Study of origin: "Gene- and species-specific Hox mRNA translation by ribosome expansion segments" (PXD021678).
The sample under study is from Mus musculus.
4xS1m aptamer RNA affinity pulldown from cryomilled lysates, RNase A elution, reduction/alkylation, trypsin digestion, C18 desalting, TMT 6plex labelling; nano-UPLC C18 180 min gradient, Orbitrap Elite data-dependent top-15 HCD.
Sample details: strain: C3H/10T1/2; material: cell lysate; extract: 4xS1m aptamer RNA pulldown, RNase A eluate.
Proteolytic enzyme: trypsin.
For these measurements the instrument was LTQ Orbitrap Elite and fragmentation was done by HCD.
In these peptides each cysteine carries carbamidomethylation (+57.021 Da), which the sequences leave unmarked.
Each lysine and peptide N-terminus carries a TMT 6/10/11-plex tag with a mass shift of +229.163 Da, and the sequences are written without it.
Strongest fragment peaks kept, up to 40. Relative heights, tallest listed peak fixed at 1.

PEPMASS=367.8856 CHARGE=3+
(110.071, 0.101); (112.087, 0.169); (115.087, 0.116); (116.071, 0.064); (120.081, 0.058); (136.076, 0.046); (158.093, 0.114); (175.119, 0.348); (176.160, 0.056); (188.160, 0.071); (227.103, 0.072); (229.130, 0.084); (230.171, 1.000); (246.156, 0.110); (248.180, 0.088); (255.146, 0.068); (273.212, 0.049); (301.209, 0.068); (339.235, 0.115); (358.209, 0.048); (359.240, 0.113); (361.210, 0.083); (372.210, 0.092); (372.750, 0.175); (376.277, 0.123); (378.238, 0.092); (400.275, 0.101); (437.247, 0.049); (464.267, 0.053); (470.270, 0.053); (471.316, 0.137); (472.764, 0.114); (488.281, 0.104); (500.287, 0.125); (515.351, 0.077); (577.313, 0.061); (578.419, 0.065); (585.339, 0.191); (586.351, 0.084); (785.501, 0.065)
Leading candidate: MRPEIAR
Est. probability: 0.99
Molecular formula: C44[13C]4H85N14[15N]O12S; Monoisotopic mass: 1100.6327 Da; Mass error: +2.0 ppm; Intensity explained: 55%; Bond coverage: 6 of 6; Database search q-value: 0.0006; Neutral mass: 1100.635 Da
Identified fragments:
- y1, 175.119
- y2, 246.156
- y3, 359.240
- y4, 488.281
- y5, 585.339
- b1, 361.210
- b4 2+, 372.210
- b6 2+, 464.267
- y1-NH3, 158.093
- y2-NH3, 229.130
- y4-H2O, 470.270
- b2-NH3, 500.287
- R-NH3 immonium, 112.087
- cleaved tag, 230.171